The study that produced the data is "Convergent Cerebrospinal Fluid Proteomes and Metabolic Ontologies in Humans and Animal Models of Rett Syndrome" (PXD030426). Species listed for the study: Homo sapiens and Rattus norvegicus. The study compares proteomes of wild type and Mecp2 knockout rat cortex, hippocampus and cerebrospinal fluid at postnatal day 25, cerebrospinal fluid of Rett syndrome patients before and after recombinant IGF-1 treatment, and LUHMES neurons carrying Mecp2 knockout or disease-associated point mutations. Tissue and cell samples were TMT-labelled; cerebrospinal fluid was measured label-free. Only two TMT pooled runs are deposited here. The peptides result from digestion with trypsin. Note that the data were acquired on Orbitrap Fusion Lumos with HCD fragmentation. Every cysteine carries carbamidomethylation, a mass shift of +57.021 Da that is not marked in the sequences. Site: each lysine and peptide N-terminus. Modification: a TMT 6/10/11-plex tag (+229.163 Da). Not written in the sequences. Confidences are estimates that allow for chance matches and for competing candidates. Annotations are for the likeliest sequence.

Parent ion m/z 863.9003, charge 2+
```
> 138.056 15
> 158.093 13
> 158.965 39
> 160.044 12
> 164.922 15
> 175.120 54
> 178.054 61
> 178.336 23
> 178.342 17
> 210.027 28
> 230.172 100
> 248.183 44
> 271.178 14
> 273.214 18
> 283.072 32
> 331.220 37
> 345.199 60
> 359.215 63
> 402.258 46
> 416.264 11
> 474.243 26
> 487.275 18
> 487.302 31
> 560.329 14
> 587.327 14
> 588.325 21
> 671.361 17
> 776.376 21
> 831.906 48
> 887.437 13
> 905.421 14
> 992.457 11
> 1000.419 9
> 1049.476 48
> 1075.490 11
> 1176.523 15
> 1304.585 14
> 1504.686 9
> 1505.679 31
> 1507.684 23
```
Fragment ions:
m/z 158.093: y1-NH3
m/z 175.120: y1
m/z 230.172: cleaved tag
m/z 271.178: y2-NH3
m/z 331.220: a1
m/z 359.215: b1
m/z 416.264: y4
m/z 487.275: b2
m/z 487.302: y5
m/z 560.329: a3
m/z 588.325: b3
m/z 671.361: b4-CH4SO
m/z 776.376: y7
m/z 831.906: parent-CH4SO++
m/z 887.437: b6-CH4SO
m/z 905.421: y8
m/z 992.457: y9
m/z 1075.490: y10-CH4SO
Possible sequences:
1. EQTM(+15.99)SECEAGALR (firm, 99%)
Mods: oxidation on M4 | Mass error: -0.2 ppm | Intensity explained: 46% | Bond coverage: 9 of 12 | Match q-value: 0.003 | Taxon: Homo sapiens | Observed mass: 1725.786 Da | Order not fixed by the main ion series: C7-E8, G10-L12